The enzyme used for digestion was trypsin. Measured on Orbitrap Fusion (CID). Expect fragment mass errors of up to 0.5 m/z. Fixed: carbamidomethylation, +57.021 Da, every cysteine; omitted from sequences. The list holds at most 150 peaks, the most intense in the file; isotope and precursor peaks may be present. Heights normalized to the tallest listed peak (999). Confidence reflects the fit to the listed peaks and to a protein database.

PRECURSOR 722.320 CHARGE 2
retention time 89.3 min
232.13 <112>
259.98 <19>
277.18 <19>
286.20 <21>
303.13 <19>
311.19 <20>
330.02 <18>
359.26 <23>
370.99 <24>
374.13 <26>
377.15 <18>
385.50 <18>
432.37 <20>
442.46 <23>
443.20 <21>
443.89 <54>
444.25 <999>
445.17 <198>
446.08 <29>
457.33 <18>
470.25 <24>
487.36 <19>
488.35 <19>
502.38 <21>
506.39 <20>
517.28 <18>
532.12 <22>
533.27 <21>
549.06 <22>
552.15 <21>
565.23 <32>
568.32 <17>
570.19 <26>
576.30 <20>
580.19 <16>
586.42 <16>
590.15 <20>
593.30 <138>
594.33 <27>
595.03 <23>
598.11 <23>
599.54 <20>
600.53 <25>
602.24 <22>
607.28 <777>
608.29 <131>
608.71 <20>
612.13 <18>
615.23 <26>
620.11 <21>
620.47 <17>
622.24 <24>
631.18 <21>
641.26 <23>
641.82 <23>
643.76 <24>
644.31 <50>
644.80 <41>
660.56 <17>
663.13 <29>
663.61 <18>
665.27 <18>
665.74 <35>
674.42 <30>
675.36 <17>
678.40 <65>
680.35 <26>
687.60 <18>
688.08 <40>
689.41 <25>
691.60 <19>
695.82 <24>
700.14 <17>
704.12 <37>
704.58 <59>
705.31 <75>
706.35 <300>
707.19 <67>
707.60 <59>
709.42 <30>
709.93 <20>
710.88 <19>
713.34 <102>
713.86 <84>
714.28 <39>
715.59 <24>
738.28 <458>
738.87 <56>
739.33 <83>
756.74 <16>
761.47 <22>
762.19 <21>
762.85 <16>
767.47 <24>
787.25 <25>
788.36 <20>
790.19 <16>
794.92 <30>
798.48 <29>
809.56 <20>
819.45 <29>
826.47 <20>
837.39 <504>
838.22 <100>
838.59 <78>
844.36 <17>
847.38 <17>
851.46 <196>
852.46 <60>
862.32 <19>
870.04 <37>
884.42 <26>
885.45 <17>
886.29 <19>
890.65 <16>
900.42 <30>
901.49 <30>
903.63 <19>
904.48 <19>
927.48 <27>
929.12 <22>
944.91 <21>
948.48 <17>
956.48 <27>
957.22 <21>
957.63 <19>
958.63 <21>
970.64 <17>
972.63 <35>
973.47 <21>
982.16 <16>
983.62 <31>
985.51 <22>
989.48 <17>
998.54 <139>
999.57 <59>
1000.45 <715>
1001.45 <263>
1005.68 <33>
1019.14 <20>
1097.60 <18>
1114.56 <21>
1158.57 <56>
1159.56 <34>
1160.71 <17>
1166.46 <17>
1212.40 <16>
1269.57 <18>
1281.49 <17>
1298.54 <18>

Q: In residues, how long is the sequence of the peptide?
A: 12 residues long.

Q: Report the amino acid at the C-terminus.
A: Arginine (R)

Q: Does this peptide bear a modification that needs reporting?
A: No, none.

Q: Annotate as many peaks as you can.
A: y2 (232.13), b3 (286.20), y4 (444.25), y4+i (445.17), a5 (565.23), b5 (593.30), b5+i (594.33), y5 (607.28), y5+i (608.29), a6 (678.40), b6 (706.35), b6+i (707.19), prec-H2O²⁺ (713.34), y6 (738.28), b7-H2O (819.45), b7 (837.39), b7+i (838.22), y7 (851.46), y7+i (852.46), y8 (998.54), y8+i (999.57), b8 (1000.45), b8+i (1001.45), y9 (1158.57), y9+i (1159.56)

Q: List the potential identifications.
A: GVECFIMYPDGR
Probability correct: 99%

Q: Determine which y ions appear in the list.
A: y2, y4, y5, y6, y7, y8 and y9.